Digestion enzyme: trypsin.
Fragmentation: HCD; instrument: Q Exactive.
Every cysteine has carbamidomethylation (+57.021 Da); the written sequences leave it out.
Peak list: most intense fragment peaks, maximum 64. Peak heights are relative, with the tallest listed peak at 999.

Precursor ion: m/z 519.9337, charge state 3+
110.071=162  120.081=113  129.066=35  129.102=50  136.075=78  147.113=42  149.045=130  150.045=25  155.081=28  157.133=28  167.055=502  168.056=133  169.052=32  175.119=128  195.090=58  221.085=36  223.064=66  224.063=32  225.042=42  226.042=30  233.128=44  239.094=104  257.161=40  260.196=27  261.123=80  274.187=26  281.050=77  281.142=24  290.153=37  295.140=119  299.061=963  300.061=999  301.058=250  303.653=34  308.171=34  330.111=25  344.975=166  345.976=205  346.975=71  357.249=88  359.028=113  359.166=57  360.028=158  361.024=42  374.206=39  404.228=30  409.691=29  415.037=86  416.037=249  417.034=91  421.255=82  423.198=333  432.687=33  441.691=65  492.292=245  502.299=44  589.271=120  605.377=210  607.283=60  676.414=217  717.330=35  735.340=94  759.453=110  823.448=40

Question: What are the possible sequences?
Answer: HGLDPSQM(ox)ALAFVR 0.99

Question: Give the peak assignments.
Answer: imm H (110.071) | imm F (120.081) | y1 (175.119) | b2 (195.090) | y2-NH3 (257.161) | y2 (274.187) | b6-H2O 2+ (295.140) | b3 (308.171) | b7-H2O 2+ (359.166) | y3-NH3 (404.228) | y3 (421.255) | b4 (423.198) | b8-H2O 2+ (432.687) | b8 2+ (441.691) | y4 (492.292) | b6-H2O (589.271) | y5 (605.377) | b6 (607.283) | y6 (676.414) | b7-H2O (717.330) | b7 (735.340) | y7-CH4SO (759.453) | y7 (823.448)

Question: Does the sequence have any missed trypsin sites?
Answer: Count: 0.

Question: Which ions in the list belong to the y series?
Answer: y1, y2, y3, y4, y5, y6 and y7.

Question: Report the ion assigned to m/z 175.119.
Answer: Ion: y1. m/z: 175.119. Corresponds to the last residue (R), charge 1+.

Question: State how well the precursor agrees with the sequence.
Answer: The deviation from the calculated m/z of 519.9329 is +1.5 ppm.